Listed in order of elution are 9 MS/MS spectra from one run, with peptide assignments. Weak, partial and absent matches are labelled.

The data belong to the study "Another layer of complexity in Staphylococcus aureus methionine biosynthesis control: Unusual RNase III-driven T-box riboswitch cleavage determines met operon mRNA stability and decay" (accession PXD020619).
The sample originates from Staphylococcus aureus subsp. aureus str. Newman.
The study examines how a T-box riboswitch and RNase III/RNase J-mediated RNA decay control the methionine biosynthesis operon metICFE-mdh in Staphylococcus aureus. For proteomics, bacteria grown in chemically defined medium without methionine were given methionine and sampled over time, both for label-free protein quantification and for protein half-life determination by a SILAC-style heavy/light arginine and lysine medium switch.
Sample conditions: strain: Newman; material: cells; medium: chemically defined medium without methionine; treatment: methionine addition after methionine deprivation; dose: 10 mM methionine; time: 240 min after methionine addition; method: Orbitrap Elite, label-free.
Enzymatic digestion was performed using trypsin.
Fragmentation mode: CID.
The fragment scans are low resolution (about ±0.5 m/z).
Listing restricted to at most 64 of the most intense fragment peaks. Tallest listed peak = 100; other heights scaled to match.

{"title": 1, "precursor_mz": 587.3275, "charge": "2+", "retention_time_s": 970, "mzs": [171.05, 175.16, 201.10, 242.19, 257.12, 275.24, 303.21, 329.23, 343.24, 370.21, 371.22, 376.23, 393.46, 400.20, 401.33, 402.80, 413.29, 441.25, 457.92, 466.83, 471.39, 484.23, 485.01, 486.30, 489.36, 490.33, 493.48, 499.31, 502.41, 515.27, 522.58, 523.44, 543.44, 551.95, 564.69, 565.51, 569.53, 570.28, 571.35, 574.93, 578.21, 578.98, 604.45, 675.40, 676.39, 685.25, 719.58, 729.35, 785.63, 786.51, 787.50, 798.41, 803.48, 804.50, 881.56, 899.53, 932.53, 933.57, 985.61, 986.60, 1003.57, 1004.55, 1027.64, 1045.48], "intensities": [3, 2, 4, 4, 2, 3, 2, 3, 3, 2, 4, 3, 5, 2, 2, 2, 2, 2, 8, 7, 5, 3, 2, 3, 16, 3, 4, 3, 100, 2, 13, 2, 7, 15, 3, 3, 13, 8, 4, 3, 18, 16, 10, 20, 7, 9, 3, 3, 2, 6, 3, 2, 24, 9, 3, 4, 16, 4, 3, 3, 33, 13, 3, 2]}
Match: AVAEQADLTKK
Reliability: 0.99
Competing matches: none
Modifications: none; Chemical formula: C50H88N14O18; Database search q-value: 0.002; Measured neutral mass: 1172.640 Da
Ions assigned:
171.05 b2
242.19 b3
257.12 y2-H2O
275.24 y2
343.24 a4
371.22 b4
376.23 y3
457.92 y8-H2O++
466.83 y8++
471.39 y4-H2O
489.36 y4
490.33 y4 M+1
499.31 b5
502.41 y9++
551.95 y10++
578.21 parent-H2O++
604.45 y5
675.40 y6
676.39 y6 M+1
685.25 b7
786.51 y7-NH3
787.50 y7-NH3 M+1
798.41 b8
803.48 y7
804.50 y7 M+1
899.53 b9
932.53 y8
933.57 y8 M+1
985.61 y9-H2O
986.60 y9-NH3
1003.57 y9
1004.55 y9 M+1
1027.64 b10

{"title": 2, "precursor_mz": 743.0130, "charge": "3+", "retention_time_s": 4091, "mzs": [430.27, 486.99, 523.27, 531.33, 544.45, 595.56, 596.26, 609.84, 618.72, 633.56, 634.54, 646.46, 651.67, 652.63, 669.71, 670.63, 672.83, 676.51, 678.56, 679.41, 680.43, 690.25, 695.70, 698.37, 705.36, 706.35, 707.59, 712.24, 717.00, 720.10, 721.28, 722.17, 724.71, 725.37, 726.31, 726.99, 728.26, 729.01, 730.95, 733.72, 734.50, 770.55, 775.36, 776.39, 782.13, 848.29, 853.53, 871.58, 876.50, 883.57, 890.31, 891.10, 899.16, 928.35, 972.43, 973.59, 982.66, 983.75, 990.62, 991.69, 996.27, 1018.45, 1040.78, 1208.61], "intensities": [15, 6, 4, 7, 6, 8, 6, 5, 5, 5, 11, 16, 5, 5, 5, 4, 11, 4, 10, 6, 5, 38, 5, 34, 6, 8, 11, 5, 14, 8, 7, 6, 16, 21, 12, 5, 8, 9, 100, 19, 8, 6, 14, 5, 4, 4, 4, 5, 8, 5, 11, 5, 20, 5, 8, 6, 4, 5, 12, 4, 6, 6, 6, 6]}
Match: ELGKNEVTFSMNTEDTPDAK selected as M+1
Reliability: 0.80
Competing matches: ELGKNELSFSMNTEDTPDAK selected as M+1 [0.15]
More than one peptide fits the precursor and some of the fragments.
Measured neutral mass: 2226.017 Da (M+1 peak)
Ions assigned under the best match:
430.27 y4
531.33 y5
646.46 y6
678.56 y12++
720.10 y13-H2O++
729.01 y13++
770.55 b7
775.36 y7
776.39 y7 M+1
853.53 b8-H2O
871.58 b8
876.50 y8
899.16 b16++
972.43 y9-H2O
990.62 y9
991.69 y9 M+1
1018.45 b9
1208.61 y11

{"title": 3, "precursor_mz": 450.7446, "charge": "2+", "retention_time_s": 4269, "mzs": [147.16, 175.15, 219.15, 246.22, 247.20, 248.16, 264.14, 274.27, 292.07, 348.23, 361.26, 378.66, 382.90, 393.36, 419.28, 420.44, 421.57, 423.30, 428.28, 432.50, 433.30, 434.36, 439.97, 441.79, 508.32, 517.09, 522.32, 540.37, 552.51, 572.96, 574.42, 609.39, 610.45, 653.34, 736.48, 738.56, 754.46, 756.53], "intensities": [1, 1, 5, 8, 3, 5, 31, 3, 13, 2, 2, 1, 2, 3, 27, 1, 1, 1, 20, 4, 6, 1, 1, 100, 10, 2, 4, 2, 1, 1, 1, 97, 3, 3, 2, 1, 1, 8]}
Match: [Carbamidomethyl]-SFTFITK
Reliability: 0.80
Competing matches: something else [0.20]
Measured neutral mass: 899.475 Da
Ions assigned:
147.16 y1
248.16 y2
264.14 a2
274.27 b2-H2O
292.07 b2
361.26 y3
393.36 b3
441.79 parent-H2O++
508.32 y4
522.32 b4-H2O
609.39 y5
610.45 y5 M+1
653.34 b5
756.53 y6

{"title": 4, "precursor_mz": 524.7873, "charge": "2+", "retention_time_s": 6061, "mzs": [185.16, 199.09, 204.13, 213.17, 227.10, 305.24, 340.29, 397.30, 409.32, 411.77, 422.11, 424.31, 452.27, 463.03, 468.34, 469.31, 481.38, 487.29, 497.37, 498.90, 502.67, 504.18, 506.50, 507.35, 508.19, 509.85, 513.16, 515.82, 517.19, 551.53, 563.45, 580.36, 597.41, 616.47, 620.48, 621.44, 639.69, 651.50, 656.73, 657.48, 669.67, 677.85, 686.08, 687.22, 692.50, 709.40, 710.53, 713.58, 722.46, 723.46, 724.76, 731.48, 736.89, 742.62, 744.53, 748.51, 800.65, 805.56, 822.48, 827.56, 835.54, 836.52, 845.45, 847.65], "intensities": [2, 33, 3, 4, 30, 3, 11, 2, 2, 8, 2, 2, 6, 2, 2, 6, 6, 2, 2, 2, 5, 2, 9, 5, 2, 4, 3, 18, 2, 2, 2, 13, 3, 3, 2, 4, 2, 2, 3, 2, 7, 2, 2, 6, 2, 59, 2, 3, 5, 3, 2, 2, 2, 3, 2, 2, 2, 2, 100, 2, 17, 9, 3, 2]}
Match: [Delta:H(2)C(2)]-SLIEQFTGK
Reliability: 0.70
Competing matches: something else [0.30]
Measured neutral mass: 1047.560 Da
Ions assigned:
199.09 a2
204.13 y2
227.10 b2
305.24 y3
340.29 b3
411.77 y7++
452.27 y4
468.34 y8++
469.31 b4
515.82 parent-H2O++
580.36 y5
597.41 b5
709.40 y6
710.53 y6 M+1
744.53 b6
822.48 y7
827.56 b7-H2O
845.45 b7

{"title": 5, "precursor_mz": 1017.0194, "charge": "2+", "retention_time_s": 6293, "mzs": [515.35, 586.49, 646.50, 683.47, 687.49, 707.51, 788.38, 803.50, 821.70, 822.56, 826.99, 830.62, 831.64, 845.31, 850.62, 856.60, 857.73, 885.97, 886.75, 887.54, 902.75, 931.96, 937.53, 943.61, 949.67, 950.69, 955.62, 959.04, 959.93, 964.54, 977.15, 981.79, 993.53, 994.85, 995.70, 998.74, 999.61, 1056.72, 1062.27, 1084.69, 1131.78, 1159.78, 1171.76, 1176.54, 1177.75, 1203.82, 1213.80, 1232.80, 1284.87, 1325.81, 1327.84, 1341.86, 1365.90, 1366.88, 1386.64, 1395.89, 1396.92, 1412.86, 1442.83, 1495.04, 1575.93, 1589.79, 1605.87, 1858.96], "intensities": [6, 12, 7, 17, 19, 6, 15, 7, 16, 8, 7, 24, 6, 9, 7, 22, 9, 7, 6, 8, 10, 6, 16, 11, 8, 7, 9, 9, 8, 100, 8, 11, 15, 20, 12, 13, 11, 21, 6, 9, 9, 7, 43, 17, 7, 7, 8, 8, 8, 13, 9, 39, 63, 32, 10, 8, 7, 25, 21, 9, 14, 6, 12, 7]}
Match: NDDLYAGIDLINNK[Carbamidomethyl]LER
Reliability: 0.50
Competing matches: NDDLYAGIDLINNKLE[Carbamidomethyl]R [0.20]; something else [0.30]
Positional isomers that this scan does not fully resolve.
Measured neutral mass: 2032.024 Da
Ions assigned under the best match:
586.49 y9++
830.62 y6
831.64 y6 M+1
845.31 y14++
902.75 y15++
943.61 y7
1056.72 y8
1171.76 y9
1203.82 b11
1284.87 y10
1341.86 y11
1395.89 y12-NH3
1396.92 y12-NH3 M+1
1412.86 y12
1575.93 y13
1858.96 b16

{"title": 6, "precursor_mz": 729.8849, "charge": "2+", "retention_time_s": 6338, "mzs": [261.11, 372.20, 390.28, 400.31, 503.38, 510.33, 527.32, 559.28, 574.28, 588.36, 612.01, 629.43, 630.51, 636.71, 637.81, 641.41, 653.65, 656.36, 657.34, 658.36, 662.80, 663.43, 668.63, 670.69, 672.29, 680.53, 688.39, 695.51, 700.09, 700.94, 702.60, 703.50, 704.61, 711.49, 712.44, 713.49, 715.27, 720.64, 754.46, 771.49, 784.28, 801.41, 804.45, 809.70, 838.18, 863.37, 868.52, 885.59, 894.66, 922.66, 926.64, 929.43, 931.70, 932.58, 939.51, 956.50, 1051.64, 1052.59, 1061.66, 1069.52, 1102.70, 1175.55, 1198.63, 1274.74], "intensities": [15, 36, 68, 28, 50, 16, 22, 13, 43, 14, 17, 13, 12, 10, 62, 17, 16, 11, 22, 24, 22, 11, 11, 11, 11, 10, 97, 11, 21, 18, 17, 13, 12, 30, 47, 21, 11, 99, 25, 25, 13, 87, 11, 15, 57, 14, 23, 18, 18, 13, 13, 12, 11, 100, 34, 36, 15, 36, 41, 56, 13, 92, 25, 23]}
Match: LAVNEMLNAIQ[Deamidated]NK
Reliability: 0.95
Competing matches: none
Modifications: deamidation on Q11; Chemical formula: C62H107N17O21S; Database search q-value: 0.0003; Measured neutral mass: 1457.755 Da
Ions assigned:
261.11 y2
372.20 y3-H2O
390.28 y3
503.38 y4
510.33 b5-NH3
527.32 b5
574.28 y5
588.36 y10++
637.81 y11++
641.41 b6-NH3
658.36 b6
688.39 y6
720.64 parent-H2O++
754.46 b7-NH3
771.49 b7
801.41 y7
868.52 b8-NH3
885.59 b8
932.58 y8
956.50 b9
1051.64 b10-H2O
1061.66 y9
1069.52 b10
1175.55 y10
1198.63 b11
1274.74 y11

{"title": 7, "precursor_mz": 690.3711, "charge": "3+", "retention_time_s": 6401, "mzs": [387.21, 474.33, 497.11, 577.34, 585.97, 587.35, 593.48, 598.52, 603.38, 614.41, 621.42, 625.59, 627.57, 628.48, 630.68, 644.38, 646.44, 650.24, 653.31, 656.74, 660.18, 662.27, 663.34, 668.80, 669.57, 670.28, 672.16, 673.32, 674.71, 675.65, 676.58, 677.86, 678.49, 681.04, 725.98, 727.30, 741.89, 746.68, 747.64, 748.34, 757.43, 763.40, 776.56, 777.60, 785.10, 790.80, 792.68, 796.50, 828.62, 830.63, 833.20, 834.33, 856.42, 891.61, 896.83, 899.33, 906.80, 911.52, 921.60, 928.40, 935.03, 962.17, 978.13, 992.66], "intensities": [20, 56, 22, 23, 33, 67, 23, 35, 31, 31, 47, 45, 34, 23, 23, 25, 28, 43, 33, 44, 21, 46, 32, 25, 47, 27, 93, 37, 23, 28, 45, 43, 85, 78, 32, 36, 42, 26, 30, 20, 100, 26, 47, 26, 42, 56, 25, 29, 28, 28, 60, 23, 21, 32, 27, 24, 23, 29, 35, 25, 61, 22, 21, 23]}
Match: [Carbamidomethyl]-MVNVILDKEAAAGLPEDVK
Reliability: 0.60
Competing matches: M[Carbamidomethyl]VNVILDKEAAAGLPEDVK [0.10]; something else [0.30]
Positional isomers that this scan does not fully resolve.
Measured neutral mass: 2068.091 Da
Ions assigned under the best match:
585.97 b10++
587.35 y5
614.41 b5 or y12++
621.42 b11++
656.74 b12++
672.16 y13++
727.30 b6
741.89 b14++
757.43 y7
785.10 y15++
790.80 b15++
828.62 y8
891.61 y17++
899.33 y9
962.17 b18++

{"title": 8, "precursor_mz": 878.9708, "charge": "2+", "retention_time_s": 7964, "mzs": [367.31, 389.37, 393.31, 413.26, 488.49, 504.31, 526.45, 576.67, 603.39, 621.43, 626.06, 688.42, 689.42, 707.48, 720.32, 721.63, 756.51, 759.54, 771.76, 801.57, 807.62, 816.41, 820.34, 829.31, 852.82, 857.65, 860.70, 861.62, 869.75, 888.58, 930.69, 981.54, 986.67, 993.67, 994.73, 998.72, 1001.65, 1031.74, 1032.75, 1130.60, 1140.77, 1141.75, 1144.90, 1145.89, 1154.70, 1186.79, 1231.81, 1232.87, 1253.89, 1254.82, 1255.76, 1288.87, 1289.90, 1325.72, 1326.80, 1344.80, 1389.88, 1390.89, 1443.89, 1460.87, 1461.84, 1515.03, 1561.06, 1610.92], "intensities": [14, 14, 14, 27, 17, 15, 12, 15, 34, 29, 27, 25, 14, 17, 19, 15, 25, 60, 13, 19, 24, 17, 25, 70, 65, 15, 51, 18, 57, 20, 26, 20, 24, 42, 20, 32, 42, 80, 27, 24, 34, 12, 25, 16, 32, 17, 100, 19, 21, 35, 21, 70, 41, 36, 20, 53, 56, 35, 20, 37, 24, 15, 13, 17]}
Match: [Carbamidomethyl]-GQAVITEIEGVVEDIK
Reliability: 0.65
Competing matches: something else [0.35]
Measured neutral mass: 1755.927 Da
Ions assigned:
413.26 b4
504.31 y4
526.45 b5
603.39 y5
756.51 b7
759.54 y7
888.58 y8
981.54 b9-NH3
998.72 b9
1001.65 y9
1130.60 y10
1154.70 b11
1231.81 y11
1232.87 y11 M+1
1253.89 b12
1344.80 y12
1443.89 y13
1515.03 y14
1610.92 b15

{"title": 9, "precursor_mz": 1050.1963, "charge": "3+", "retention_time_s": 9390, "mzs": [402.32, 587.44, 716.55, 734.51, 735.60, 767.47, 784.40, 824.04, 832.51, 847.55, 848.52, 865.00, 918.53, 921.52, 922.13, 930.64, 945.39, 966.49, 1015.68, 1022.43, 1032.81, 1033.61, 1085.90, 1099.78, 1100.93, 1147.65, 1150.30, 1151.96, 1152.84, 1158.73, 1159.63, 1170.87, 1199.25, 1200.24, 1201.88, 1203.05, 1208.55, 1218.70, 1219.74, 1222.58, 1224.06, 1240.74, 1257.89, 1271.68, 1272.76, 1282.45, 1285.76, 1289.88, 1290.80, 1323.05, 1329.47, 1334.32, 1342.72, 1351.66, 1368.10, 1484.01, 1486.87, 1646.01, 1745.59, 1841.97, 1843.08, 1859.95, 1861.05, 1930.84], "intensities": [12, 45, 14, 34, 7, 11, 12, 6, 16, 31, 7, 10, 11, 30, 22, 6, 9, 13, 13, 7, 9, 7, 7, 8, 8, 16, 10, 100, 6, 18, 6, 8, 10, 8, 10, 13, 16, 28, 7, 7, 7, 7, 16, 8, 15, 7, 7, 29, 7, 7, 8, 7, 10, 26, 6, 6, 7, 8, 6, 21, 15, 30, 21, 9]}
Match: [Carbamidomethyl]-GYAVGGGNVLNVVC[Carbamidomethyl]DLTIAADNAIFGQTGPK
Reliability: 0.65
Competing matches: something else [0.35]
Measured neutral mass: 3147.567 Da
Ions assigned:
402.32 y4
587.44 y6
716.55 y7-H2O or b8-NH3
734.51 y7
735.60 y7 M+1
832.51 b9
847.55 y8
848.52 y8 M+1
865.00 b17-H2O++
918.53 y9
921.52 b18-H2O++
930.64 b18++
966.49 b19++
1015.68 y10-NH3
1032.81 y10
1033.61 y10 M+1
1147.65 y11
1150.30 y22-H2O++
1151.96 b23++
1158.73 b12
1159.63 b12 M+1
1199.25 b24-H2O++
1208.55 b24++ or y23++
1218.70 y12
1219.74 y12 M+1
1240.74 b13-NH3
1257.89 b13
1271.68 y13-H2O
1272.76 y13-NH3 or b25-H2O++
1289.88 y13
1290.80 y13 M+1
1323.05 y26++
1351.66 y27++
1486.87 y15-NH3
1646.01 b16
1841.97 b18-H2O
1843.08 b18-H2O M+1
1859.95 b18
1861.05 b18 M+1